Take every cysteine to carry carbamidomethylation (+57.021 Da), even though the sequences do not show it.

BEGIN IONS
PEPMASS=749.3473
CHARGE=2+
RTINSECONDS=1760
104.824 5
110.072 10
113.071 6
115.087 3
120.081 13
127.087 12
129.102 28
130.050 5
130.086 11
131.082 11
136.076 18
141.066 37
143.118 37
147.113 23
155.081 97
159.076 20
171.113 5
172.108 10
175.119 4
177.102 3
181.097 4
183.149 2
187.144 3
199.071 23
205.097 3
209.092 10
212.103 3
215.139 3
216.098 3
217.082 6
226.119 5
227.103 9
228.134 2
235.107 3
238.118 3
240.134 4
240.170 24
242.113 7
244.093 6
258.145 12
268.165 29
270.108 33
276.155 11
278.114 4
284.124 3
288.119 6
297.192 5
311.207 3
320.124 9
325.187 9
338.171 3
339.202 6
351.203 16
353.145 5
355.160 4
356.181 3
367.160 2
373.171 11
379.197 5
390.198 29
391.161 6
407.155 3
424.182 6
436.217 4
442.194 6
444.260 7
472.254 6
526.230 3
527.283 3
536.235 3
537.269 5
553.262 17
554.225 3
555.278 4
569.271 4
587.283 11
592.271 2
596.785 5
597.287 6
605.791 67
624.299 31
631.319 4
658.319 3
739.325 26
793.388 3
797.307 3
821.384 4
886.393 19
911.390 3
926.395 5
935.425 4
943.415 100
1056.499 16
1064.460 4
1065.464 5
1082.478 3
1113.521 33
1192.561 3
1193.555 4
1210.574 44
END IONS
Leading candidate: ASEPGIGFDAYNEK
Reliability: 0.99
Elemental formula: C66H96N16O24
Calculated mass: 1496.6783 Da
Measured neutral mass: 1496.680 Da
Fragment assignments:
147.113	y1
276.155	y2
390.198	y3
553.262	y4
624.299	y5
739.325	y6
886.393	y7
943.415	y8
1056.499	y9
1113.521	y10
1210.574	y11
605.791	y11++
159.076	b2
288.119	b3
442.194	b5
555.278	b6
129.102	y1-H2O
130.086	y1-NH3
258.145	y2-H2O
373.171	y3-NH3
536.235	y4-NH3
926.395	y8-NH3
1192.561	y11-H2O
1193.555	y11-NH3
596.785	y11-H2O++
141.066	b2-H2O
270.108	b3-H2O
367.160	b4-H2O
424.182	b5-H2O
537.269	b6-H2O
131.082	a2
527.283	a6
127.087	internal PG-CO
143.118	internal GI-CO
155.081	internal PG
171.113	internal GI
177.102	internal GF-CO
199.071	internal SE-H2O
205.097	internal GF
209.092	internal EP-H2O
216.098	internal NE-CO
217.082	internal SE
227.103	internal EP
228.134	internal GIG
235.107	internal AY
244.093	internal NE
268.165	internal PGI
278.114	internal YN
284.124	internal EPG
320.124	internal GFD
325.187	internal PGIG
391.161	internal GFDA
407.155	internal YNE
472.254	internal PGIGF
587.283	internal PGIGFD
120.081	imm. F
136.076	imm. Y
597.287	y11-H2O++ 13C

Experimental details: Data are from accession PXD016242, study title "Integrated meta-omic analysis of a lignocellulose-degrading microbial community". Experimental condition: organism: SEM1b microbial consortium (Ruminiclostridium thermocellum, Coprothermobacter proteolyticus, Methanothermobacter thermautotrophicus and others); material: cells from culture; medium: spruce cellulose medium; time: 23 h. Proteolysis: trypsin. Acquired on Q Exactive with HCD.